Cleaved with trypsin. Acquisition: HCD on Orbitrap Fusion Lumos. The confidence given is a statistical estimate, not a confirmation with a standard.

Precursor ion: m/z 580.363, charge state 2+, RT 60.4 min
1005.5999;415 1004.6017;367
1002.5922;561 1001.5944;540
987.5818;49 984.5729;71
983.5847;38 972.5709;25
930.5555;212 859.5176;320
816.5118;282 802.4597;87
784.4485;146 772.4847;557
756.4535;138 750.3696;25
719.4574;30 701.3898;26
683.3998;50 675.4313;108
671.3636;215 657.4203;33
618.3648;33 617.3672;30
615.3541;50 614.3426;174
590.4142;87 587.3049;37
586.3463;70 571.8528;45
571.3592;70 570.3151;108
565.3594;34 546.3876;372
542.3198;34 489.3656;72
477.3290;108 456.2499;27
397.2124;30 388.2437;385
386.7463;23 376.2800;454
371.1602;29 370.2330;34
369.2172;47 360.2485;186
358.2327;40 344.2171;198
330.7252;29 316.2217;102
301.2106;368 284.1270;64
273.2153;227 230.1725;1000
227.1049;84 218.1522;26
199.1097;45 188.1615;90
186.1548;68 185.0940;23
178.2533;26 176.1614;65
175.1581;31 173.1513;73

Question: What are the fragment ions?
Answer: 376.28: y1+ +K[TMT6plex], 489.37: y2+ +I, 546.39: y3+ +G, 675.43: y4+ +E, 772.48: y5+ +P, 386.75: y5++, 859.52: y6+ +S, 301.21: b1+ +[TMT6plex]-A, 388.24: b2+ +S, 614.34: b4+ +PE, 671.36: b5+ +G, 784.45: b6+ +I, 657.42: y4-H2O+, 370.23: b2-H2O+, 273.22: a1+, 360.25: a2+, 586.35: a4+, 756.45: a6+, 571.36: p-H2O++, 571.85: p-NH3++, 185.09: int SP, 199.11: int PE-CO, 227.10: int PE, 284.13: int PEG, 371.16: int SPEG, 397.21: int PEGI, 230.17: intact tag

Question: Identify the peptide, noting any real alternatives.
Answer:
1. [TMT6plex]-ASPEGIK[TMT6plex] - 99%